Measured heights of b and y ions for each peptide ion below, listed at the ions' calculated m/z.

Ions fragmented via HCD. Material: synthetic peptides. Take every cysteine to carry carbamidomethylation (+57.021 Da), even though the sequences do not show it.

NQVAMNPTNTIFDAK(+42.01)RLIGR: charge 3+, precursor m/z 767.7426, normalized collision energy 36
(175.119, 21) y1
(232.140, 5) y2
(243.109, 79) b2
(342.177, 38) b3
(345.224, 3) y3
(413.214, 4) b4
(428.280, 33) y7^2+
(458.309, 3) y4
(559.327, 5) y9^2+
(666.393, 5) y11^2+
(723.415, 10) y12^2+
(822.465, 92) y14^2+
(855.552, 27) y7
(879.487, 49) y15^2+
(945.007, 49) y16^2+
(980.525, 100) y17^2+
(1030.059, 50) y18^2+
(1035.544, 5) b18^2+

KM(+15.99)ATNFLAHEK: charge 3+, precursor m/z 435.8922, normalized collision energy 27
(147.113, 5) y1
(207.111, 3) y3^2+
(242.629, 6) y4^2+
(276.155, 11) y2
(281.636, 3) b5^2+
(299.171, 8) y5^2+
(347.175, 3) b3
(355.171, 3) b6^2+
(372.706, 6) y6^2+
(413.214, 24) y3
(448.222, 7) b4
(480.251, 2) y8^2+
(484.251, 100) y4
(515.761, 4) b9^2+
(562.265, 53) b5
(580.282, 2) b10^2+
(589.287, 5) y10^2+
(597.336, 44) y5
(709.334, 42) b6
(744.404, 11) y6
(822.418, 1) b7
(858.447, 2) y7

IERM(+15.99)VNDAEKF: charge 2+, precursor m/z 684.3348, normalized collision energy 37
(166.086, 14) y1
(243.134, 14) b2
(294.181, 100) y2
(380.195, 2) b6^2+
(399.235, 21) b3
(423.224, 12) y3
(437.708, 33) b7^2+
(494.261, 10) y4
(546.270, 10) b4
(645.339, 12) b5
(723.331, 5) y6
(759.382, 12) b6
(874.409, 81) b7
(945.446, 29) b8
(1074.488, 48) b9

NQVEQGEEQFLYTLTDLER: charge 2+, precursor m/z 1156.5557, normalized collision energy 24
(175.119, 17) y1
(243.109, 94) b2
(304.162, 16) y2
(342.177, 70) b3
(417.246, 21) y3
(471.220, 44) b4
(532.273, 27) y4
(599.278, 25) b5
(633.320, 61) y5
(656.300, 10) b6
(746.404, 42) y6
(785.342, 20) b7
(847.452, 100) y7
(914.385, 16) b8
(921.449, 9) y15^2+
(985.971, 7) y16^2+
(1010.515, 96) y8
(1035.505, 14) y17^2+
(1042.444, 17) b9
(1099.534, 4) y18^2+
(1123.599, 53) y9
(1189.512, 22) b10
(1270.668, 40) y10
(1302.596, 28) b11
(1398.726, 26) y11
(1465.659, 19) b12
(1527.769, 30) y12
(1566.707, 7) b13
(1656.812, 9) y13
(1679.791, 4) b14
(1713.833, 45) y14
(1780.839, 1) b15
(1841.892, 19) y15
(1895.866, 2) b16
(1970.934, 28) y16

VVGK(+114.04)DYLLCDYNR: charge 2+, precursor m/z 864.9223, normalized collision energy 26
(175.119, 10) y1
(199.144, 12) b2
(452.225, 13) y3
(498.303, 18) b4
(567.252, 18) y4
(613.330, 18) b5
(727.283, 59) y5
(737.343, 17) y10^2+
(765.854, 100) y11^2+
(776.394, 14) b6
(815.388, 24) y12^2+
(840.367, 62) y6
(889.478, 18) b7
(953.451, 20) y7
(1002.562, 20) b8
(1116.514, 27) y8
(1162.593, 12) b9
(1231.541, 61) y9
(1530.701, 23) y11

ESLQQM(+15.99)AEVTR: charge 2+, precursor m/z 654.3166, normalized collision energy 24
(175.119, 17) y1
(217.082, 13) b2
(276.167, 48) y2
(375.235, 43) y3
(425.708, 9) y7^2+
(458.225, 13) b4
(489.737, 39) y8^2+
(504.278, 30) y4
(546.279, 35) y9^2+
(575.315, 52) y5
(586.283, 4) b5
(589.795, 4) y10^2+
(722.350, 57) y6
(850.409, 100) y7
(978.467, 35) y8

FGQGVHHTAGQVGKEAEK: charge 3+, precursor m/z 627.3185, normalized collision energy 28
(147.113, 22) y1
(205.097, 11) b2
(333.156, 11) b3
(468.228, 22) b9^2+
(559.296, 33) y11^2+
(560.768, 67) b11^2+
(610.302, 22) b12^2+
(661.352, 56) y6
(696.355, 56) y13^2+
(760.420, 22) y7
(774.400, 100) y15^2+
(838.429, 11) y16^2+
(866.940, 44) y17^2+
(867.421, 67) b17^2+
(945.500, 22) y9

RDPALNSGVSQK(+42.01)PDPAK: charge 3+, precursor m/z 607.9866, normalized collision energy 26
(147.113, 4) y1
(218.150, 1) y2
(264.145, 2) y5^2+
(272.135, 4) b2
(277.158, 3) b5^2+
(315.203, 34) y3
(334.180, 6) b6^2+
(349.198, 4) y6^2+
(369.188, 3) b3
(377.696, 6) b7^2+
(406.206, 8) b8^2+
(413.227, 5) y7^2+
(430.230, 9) y4
(440.225, 16) b4
(455.741, 9) b9^2+
(456.743, 32) y8^2+
(499.257, 9) b10^2+
(506.277, 3) y9^2+
(527.282, 74) y5
(534.788, 4) y10^2+
(553.309, 24) b5
(578.304, 3) y11^2+
(648.339, 30) b12^2+
(667.352, 21) b6
(697.388, 33) y6
(754.384, 11) b7
(811.406, 75) b8
(825.446, 19) y7
(910.474, 36) b9
(912.479, 100) y8
(997.506, 6) b10
(1011.547, 9) y9
(1068.568, 11) y10
(1125.565, 7) b11
(1155.600, 5) y11
(1295.670, 3) b12

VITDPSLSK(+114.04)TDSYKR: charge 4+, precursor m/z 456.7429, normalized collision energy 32
(175.119, 21) y1
(213.160, 26) b2
(277.158, 9) y4^2+
(303.214, 7) y2
(314.207, 3) b3
(385.196, 7) y6^2+
(429.234, 14) b4
(465.912, 64) y11^3+
(506.265, 16) y7^2+
(549.781, 67) y8^2+
(553.309, 30) y4
(606.323, 40) y9^2+
(613.319, 8) b6
(649.839, 54) y10^2+
(668.336, 24) y5
(698.365, 100) y11^2+
(755.878, 7) y12^2+
(769.384, 54) y6
(806.402, 4) y13^2+
(1011.522, 11) y7
(1098.554, 26) y8
(1211.638, 6) y9
(1298.670, 7) y10

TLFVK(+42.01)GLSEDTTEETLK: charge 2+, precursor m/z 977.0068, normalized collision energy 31
(147.113, 5) y1
(215.139, 59) b2
(260.197, 4) y2
(361.245, 11) y3
(362.207, 60) b3
(461.276, 13) b4
(490.287, 16) y4
(619.330, 10) y5
(631.381, 4) b5
(688.403, 2) b6
(720.377, 9) y6
(746.872, 9) y13^2+
(821.425, 16) y7
(936.452, 19) y8
(1065.495, 18) y9
(1152.527, 60) y10
(1265.611, 20) y11
(1322.632, 100) y12
(1492.738, 39) y13
(1591.806, 10) y14
(1738.875, 2) y15

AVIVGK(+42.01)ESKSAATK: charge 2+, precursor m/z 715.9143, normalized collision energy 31
(147.113, 8) y1
(171.113, 36) b2
(248.160, 14) y2
(284.197, 66) b3
(319.198, 7) y3
(383.265, 9) b4
(390.235, 3) y4
(440.287, 4) b5
(477.267, 9) y5
(496.275, 5) y9^2+
(524.785, 27) y10^2+
(574.320, 63) y11^2+
(605.362, 5) y6
(610.392, 5) b6
(630.862, 60) y12^2+
(680.396, 7) y13^2+
(692.394, 18) y7
(739.435, 4) b7
(821.436, 25) y8
(991.542, 15) y9
(1041.594, 2) b10
(1048.563, 100) y10
(1112.631, 4) b11
(1147.632, 49) y11
(1183.668, 6) b12
(1260.716, 16) y12

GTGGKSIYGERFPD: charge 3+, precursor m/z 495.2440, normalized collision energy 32
(134.045, 5) y1
(159.076, 22) b2
(231.098, 26) y2
(360.669, 2) y6^2+
(378.166, 4) y3
(401.214, 6) b5
(442.201, 4) y7^2+
(488.246, 9) b6
(534.267, 15) y4
(553.783, 10) b11^2+
(601.330, 23) b7
(606.306, 9) y10^2+
(627.317, 5) b12^2+
(634.817, 5) y11^2+
(663.328, 40) y12^2+
(720.331, 100) y6
(764.394, 2) b8
(883.394, 46) y7
(996.479, 10) y8
(1083.510, 19) y9

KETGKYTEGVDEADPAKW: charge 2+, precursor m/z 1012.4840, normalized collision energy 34
(205.097, 4) y1
(258.145, 9) b2
(333.192, 72) y2
(359.193, 11) b3
(404.229, 13) y3
(416.214, 8) b4
(501.282, 100) y4
(544.309, 30) b5
(604.793, 4) b11^2+
(616.309, 8) y5
(669.315, 4) b12^2+
(687.346, 6) y6
(704.833, 2) b13^2+
(707.372, 13) b6
(762.347, 13) b14^2+
(808.420, 9) b7
(816.389, 8) y7
(846.392, 4) b16^2+
(883.915, 2) y16^2+
(910.439, 4) b17^2+
(931.416, 8) y8
(937.463, 13) b8
(994.484, 8) b9
(1087.505, 8) y10
(1093.552, 9) b10
(1208.579, 8) b11
(1216.548, 4) y11
(1317.596, 6) y12
(1337.622, 4) b12
(1408.659, 4) b13
(1480.659, 2) y13
(1523.686, 8) b14

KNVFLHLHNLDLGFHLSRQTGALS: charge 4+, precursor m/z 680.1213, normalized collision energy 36
(106.050, 25) y1
(110.071, 100) immonium H
(219.134, 25) y2
(243.145, 5) b2
(247.147, 4) b6^3+
(342.214, 6) b3
(444.579, 1) b11^3+
(489.282, 4) b4
(495.288, 5) b8^2+
(501.281, 2) b13^3+
(535.291, 12) y10^2+
(552.309, 6) b9^2+
(576.299, 3) y6
(602.366, 6) b5
(608.851, 4) b10^2+
(622.659, 2) y17^3+
(637.336, 1) y12^2+
(660.353, 1) y18^3+
(666.365, 14) b11^2+
(693.878, 6) y13^2+
(706.040, 2) y19^3+
(714.729, 2) b18^3+
(722.907, 3) b12^2+
(732.400, 3) y7
(739.425, 8) b6
(751.417, 13) b13^2+
(757.415, 3) b19^3+
(791.098, 6) b20^3+
(792.757, 3) y21^3+
(810.105, 13) b21^3+
(819.432, 26) y8
(824.952, 10) b14^2+
(833.784, 12) b22^3+
(852.509, 7) b7
(863.794, 3) y23^3+
(864.955, 2) y16^2+
(893.481, 2) b15^2+
(932.516, 19) y9
(990.026, 2) y18^2+
(1058.556, 3) y19^2+
(1069.575, 4) y10
(1071.590, 3) b18^2+